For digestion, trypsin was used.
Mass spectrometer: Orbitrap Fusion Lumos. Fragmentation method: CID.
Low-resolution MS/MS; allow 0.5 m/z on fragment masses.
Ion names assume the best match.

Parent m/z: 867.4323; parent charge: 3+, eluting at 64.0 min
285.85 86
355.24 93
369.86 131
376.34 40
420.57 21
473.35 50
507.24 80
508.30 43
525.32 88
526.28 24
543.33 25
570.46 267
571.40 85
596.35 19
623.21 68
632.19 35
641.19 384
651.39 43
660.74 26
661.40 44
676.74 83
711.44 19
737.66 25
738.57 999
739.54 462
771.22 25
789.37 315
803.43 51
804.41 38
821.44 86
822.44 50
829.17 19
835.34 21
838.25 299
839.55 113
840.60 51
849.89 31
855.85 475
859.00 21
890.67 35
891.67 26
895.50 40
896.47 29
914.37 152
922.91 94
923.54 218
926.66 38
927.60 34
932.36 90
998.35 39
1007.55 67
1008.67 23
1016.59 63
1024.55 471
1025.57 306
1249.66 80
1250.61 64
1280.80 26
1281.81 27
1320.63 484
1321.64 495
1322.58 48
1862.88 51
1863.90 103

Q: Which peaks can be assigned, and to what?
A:
ion	m/z
y3^2	285.85
y5^2	369.86
y1	376.34
y6^2	420.57
y2	473.35
y3	570.46
y3 13C	571.40
y10^2	641.19
y11^2	676.74
y5	738.57
y5 13C	739.54
y13^2	789.37
b12^2	838.25
y6	839.55
y6 13C	840.60
b5	895.50
b5 13C	896.47
b14-H2O^2	922.91
y7	926.66
b14^2	932.36
b6	1024.55
b6 13C	1025.57
b8	1249.66
b8 13C	1250.61
y10	1280.80
b9	1320.63
b9 13C	1321.64
b14	1862.88

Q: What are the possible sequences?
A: (+229.16)-YDEEEEPQAPQESTPAPPK(+229.16) - very strong

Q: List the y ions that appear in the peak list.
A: y1, y2, y3, y5, y6, y7, y10, y11 and y13.

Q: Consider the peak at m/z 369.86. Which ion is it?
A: m/z 369.86 is identified as y5^2, representing the last 5 residues (PAPPK), charge 2+.

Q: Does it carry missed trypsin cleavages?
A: None.